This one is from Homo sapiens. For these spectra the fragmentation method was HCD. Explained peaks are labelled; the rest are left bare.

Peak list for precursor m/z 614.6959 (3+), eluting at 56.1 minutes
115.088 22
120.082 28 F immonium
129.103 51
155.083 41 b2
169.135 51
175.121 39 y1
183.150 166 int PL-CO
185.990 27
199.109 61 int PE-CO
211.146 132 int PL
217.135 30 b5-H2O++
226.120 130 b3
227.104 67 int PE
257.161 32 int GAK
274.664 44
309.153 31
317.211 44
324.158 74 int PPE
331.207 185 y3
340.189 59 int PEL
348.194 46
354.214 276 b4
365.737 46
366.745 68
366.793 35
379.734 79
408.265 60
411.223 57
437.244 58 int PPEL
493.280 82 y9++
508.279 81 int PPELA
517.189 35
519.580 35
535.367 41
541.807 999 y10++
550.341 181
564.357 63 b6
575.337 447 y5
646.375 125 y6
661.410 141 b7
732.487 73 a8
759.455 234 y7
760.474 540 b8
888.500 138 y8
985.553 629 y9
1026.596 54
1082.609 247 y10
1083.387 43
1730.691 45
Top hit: PGAKPLPVPPELAPFVGR
Posterior probability: 99%
Mass error: +5.2 ppm
Explained intensity: 83%